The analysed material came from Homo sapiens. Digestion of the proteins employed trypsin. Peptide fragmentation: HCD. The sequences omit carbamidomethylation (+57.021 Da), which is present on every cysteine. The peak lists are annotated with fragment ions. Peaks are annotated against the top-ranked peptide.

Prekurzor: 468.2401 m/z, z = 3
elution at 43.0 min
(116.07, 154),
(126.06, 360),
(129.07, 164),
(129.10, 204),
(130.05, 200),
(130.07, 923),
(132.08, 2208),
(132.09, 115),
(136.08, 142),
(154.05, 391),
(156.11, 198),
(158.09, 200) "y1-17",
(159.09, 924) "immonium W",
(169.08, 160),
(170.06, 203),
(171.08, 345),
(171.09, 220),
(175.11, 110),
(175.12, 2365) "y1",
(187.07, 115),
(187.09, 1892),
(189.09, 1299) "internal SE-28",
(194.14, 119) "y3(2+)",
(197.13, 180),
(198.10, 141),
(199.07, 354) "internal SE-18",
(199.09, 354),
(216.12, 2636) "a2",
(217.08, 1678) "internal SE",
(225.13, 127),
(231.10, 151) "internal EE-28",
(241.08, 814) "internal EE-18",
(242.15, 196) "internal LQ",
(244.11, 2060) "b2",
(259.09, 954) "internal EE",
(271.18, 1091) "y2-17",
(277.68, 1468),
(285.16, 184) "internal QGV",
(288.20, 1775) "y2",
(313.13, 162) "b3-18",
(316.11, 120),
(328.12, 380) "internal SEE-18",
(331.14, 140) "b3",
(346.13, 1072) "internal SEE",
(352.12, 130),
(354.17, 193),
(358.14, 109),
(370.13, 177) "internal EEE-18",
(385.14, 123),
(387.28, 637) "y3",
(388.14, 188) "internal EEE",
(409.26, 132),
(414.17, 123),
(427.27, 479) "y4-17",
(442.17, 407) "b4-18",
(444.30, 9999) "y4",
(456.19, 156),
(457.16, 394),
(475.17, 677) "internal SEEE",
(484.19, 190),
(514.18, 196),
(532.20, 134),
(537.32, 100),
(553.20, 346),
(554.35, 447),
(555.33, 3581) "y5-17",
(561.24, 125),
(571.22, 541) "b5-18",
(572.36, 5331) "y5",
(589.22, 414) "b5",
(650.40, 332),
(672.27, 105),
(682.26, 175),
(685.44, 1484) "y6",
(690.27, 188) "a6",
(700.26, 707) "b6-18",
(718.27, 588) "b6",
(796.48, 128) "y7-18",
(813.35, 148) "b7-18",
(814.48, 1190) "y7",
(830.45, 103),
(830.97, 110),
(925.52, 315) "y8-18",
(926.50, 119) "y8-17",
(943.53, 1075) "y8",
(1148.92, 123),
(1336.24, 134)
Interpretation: GWSEEELQGVLR (0.99)
PTMs: none | Chemical formula: C61H95N17O21 | Precursor mass error: +6.9 ppm | Protein's organism: Homo sapiens | Observed mass: 1401.698 Da | Residues whose order the peaks leave open: G1-W2